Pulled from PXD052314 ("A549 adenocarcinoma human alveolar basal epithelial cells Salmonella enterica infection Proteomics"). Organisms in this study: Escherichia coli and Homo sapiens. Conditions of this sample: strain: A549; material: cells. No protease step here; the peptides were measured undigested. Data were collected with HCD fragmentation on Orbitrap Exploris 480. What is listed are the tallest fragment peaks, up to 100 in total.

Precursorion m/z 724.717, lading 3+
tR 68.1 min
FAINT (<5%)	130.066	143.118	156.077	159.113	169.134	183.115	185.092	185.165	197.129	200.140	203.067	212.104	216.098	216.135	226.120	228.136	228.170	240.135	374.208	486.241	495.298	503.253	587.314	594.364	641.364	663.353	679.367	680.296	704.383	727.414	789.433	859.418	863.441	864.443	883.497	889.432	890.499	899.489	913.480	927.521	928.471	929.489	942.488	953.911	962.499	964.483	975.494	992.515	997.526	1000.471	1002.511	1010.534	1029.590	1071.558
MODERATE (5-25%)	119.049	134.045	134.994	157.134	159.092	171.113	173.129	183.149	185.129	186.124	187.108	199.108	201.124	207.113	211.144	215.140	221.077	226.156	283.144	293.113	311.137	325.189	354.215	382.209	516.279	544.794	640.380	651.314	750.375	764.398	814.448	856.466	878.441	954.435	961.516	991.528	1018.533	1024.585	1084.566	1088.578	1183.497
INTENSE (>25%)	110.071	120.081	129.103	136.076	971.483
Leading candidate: IRGVVDSEDLPLNISREM(+15.99)L
Chance of being right: 99%
Calculated monoisotopic mass: 2171.1256 Da
Cleavages seen: 8 of 18
Precursor neutral mass: 2171.129 Da
Order taken from the database: I1-D6, E8-D9, S15-L19
Annotation: 215.14 = y_2-CH4SO, 486.24 = b_9++, 544.79 = y_9++, 587.31 = y_5-CH4SO, 640.38 = b_6, 651.31 = y_5, 727.41 = b_7, 764.40 = y_6, 814.45 = y_7-CH4SO, 878.44 = y_7, 971.48 = b_9, 991.53 = y_8, 1024.59 = y_9-CH4SO, 1071.56 = y_9-NH3, 1084.57 = b_10, 1088.58 = y_9